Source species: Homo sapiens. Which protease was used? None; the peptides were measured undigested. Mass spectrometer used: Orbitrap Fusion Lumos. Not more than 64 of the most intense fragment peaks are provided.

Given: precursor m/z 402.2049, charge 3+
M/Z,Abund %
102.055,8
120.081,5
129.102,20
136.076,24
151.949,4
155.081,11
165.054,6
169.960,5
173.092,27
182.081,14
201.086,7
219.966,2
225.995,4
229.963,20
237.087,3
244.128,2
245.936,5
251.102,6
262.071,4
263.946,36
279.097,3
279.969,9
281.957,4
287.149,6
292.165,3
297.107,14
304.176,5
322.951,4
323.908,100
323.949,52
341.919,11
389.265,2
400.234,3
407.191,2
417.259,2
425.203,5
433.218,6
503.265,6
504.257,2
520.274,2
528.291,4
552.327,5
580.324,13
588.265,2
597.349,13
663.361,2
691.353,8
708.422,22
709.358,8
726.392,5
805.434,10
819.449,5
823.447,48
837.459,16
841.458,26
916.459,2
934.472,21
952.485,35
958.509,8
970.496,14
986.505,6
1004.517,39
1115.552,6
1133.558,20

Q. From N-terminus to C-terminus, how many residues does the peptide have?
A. Residues: 9.

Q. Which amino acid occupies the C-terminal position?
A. It is tyrosine (Y).

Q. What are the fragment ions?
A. {"imm E": 102.055, "imm F": 120.081, "imm Y": 136.076, "a2": 173.092, "y1": 182.081, "b2": 201.086, "y2-H2O": 279.097, "y2": 297.107, "y3-H2O": 407.191, "FRI internal": 417.259, "y3": 425.203, "EFR internal": 433.218, "b8-H2O++": 503.265, "b4": 504.257, "IYKD internal": 520.274, "FRIY internal": 580.324, "y4": 588.265, "y7-H2O": 986.505, "y7": 1004.517, "y8-H2O": 1115.552, "y8": 1133.558}

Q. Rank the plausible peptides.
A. AEFRIYKDY (99%)

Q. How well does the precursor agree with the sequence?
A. Referenced to the computed m/z of 402.2048, the error is +0.4 ppm.

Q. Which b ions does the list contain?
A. b2 and b4.

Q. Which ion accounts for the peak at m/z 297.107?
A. m/z 297.107 is assigned as y2, that is, the last 2 residues (DY), charge 1+.